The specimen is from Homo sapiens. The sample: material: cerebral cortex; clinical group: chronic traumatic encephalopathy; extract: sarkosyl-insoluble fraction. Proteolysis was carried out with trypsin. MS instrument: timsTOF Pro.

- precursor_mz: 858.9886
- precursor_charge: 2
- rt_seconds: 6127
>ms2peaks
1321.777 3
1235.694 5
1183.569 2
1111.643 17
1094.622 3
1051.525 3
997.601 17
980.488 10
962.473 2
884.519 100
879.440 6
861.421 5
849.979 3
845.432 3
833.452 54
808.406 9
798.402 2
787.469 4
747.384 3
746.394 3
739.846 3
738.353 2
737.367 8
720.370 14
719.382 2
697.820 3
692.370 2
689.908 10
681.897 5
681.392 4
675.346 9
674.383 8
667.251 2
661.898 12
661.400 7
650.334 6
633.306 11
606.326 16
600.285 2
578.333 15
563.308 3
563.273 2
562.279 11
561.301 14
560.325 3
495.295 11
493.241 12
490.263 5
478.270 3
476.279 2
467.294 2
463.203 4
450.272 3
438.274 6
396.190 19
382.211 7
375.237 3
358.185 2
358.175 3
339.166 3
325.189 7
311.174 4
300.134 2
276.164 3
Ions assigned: 276.164 is y(2), 375.237 is y(3), 490.263 is y(4), 561.301 is y(5), 674.383 is y(6), 787.469 is y(7), 884.519 is y(8), 997.601 is y(9), 1111.643 is y(10), 1321.777 is y(12), 661.400 is y(12)²⁺, 689.908 is y(13)²⁺, 339.166 is b(4), 396.190 is b(5), 493.241 is b(6), 606.326 is b(7), 720.370 is b(8), 833.452 is b(9), 1094.622 is y(10)-NH3, 681.392 is y(13)-NH3²⁺, 311.174 is a(4), 578.333 is a(7), 692.370 is a(8), 849.979 is precursor-H2O²⁺, 325.189 is internal PLN, 382.211 is internal GPLN, 438.274 is internal PLNI, 681.897 is y(13)-NH3²⁺+i
Assignment: (-18.01)-EGGLGPLNIPLLADVTR (0.75)
Observed mass: 1715.963 Da